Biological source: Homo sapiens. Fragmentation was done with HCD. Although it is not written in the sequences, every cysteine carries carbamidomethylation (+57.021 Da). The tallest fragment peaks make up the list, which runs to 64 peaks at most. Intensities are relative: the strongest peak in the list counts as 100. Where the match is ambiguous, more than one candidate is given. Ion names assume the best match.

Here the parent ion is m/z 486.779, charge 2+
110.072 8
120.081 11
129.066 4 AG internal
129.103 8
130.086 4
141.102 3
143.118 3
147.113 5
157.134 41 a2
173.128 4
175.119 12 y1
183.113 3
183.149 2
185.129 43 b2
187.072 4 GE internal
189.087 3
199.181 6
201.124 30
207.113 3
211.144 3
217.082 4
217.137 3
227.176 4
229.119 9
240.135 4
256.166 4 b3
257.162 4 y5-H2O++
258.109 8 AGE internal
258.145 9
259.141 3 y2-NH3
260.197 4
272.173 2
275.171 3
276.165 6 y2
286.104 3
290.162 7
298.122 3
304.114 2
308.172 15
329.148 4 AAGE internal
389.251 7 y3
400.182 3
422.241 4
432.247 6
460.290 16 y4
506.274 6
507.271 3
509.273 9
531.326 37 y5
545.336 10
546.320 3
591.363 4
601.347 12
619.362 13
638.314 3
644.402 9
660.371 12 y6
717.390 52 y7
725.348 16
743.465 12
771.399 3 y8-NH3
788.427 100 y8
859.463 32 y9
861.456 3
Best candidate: LAAGEAALTR (99%)
Explained intensity: 58%; Bonds covered: 9 of 9; Source protein: Cytoplasmic dynein 2 intermediate chain 2 (DYNC2I2, Q96EX3); Protein positions: 364-373; Species: Homo sapiens; Measured neutral mass: 971.543 Da; Residues whose order the peaks leave open: none